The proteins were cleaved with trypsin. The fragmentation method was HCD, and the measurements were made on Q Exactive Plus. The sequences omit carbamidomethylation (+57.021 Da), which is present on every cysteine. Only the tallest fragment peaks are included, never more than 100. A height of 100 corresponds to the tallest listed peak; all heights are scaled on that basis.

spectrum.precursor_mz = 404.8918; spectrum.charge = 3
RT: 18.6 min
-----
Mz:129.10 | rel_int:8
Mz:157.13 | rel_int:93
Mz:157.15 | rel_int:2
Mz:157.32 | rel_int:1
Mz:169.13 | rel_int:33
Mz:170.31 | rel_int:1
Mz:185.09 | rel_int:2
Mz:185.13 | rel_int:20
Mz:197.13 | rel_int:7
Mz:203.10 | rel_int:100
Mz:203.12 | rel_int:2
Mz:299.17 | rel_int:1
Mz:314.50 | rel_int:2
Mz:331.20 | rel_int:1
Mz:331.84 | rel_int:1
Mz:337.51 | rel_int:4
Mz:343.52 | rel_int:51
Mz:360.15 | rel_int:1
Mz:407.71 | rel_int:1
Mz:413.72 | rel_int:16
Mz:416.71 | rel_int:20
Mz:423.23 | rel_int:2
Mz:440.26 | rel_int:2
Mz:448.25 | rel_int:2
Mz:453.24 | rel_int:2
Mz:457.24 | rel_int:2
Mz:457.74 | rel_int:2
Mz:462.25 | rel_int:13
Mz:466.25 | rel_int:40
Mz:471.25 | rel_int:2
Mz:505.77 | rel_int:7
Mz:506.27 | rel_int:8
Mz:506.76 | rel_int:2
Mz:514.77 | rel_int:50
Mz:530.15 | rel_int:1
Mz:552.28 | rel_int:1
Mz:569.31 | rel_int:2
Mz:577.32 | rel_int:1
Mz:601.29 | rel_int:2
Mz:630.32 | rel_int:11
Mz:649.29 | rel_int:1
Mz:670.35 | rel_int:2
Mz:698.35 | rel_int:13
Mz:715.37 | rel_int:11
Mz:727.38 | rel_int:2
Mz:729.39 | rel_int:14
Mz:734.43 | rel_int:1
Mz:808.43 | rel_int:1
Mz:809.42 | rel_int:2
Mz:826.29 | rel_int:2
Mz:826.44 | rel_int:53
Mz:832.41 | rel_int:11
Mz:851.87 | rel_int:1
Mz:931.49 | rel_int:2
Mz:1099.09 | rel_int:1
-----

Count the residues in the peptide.
Peptide length = 11 residues.

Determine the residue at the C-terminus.
The residue is serine (S).

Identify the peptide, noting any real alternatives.
AIPVSREEKPS
Confidence in the match: 99%

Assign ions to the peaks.
y2: 203.10
y3: 331.20
y7: 832.41
y7^2: 416.71
y8: 931.49
y8^2: 466.25
y9^2: 514.77
y9^3: 343.52
b2: 185.13
y2-H2O: 185.09
y6-H2O: 727.38
y7-H2O^2: 407.71
y8-H2O^2: 457.24
y9-H2O^2: 505.77
a2: 157.13
internal-PV-CO: 169.13
internal-PV: 197.13
internal-PVSR: 440.26
internal-PVSRE: 569.31
internal-PVSREE: 698.35
y9-H2O^2 M+1: 506.27